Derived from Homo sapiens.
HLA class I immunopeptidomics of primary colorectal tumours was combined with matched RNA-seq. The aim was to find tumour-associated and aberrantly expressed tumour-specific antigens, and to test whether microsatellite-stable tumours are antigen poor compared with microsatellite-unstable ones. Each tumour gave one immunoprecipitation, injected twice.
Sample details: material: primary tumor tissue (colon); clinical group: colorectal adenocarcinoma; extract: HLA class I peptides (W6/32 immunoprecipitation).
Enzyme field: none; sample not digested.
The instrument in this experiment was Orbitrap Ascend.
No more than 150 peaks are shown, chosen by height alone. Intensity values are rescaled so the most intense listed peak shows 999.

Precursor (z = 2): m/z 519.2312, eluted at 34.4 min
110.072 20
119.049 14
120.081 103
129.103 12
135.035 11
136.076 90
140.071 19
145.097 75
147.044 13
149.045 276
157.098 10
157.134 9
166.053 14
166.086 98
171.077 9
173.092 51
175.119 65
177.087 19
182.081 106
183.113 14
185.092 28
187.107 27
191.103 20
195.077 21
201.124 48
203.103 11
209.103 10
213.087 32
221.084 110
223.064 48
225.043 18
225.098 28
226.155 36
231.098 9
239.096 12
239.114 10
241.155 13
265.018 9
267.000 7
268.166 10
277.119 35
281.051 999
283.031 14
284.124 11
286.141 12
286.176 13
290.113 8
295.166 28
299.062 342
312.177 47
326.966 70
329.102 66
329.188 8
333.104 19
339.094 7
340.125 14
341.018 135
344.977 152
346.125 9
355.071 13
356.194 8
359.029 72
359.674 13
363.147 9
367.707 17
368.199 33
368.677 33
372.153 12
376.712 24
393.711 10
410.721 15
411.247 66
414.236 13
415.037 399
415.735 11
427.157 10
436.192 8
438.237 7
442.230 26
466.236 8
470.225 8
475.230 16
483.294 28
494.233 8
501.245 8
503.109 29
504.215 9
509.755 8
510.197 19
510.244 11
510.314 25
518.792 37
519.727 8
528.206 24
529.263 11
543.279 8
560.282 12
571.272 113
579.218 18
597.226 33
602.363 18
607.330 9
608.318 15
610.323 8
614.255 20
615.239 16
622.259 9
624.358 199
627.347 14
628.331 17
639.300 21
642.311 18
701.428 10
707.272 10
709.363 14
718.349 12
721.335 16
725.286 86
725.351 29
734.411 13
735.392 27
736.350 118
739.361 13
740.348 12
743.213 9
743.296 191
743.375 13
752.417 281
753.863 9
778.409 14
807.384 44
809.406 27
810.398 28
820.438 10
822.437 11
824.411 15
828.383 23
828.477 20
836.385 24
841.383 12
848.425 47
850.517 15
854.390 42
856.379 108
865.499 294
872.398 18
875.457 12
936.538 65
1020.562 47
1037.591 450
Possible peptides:
* SHDSTSQLY: 0.90
Elemental formula: C43H64N12O18; Calculated monoisotopic mass: 1036.4462 Da; Protein match: Delta(14)-sterol reductase LBR (LBR, Q14739); Protein positions: 29-37; Neutral mass: 1036.448 Da
Marked peaks: [(743.296, "b7"), (856.379, "b8"), (182.081, "y1"), (136.076, "Y immonium"), (725.286, "b7-H2O"), (597.226, "b6-H2O"), (295.166, "y2"), (225.098, "b2"), (528.206, "b5"), (828.383, "a8"), (110.072, "H immonium"), (510.197, "b5-H2O"), (615.239, "b6"), (340.125, "b3"), (372.153, "b7^2"), (427.157, "b4"), (363.147, "b7-H2O^2")]
Probably co-isolated: TAIQNVVHR (2+), giving b2 173.092, y1 175.119, b3 286.176, y2 312.177, y3 411.247, b4 414.236, y4 510.314, y5 624.358, b6 627.347, y6 752.417, y7 865.499, y8 936.538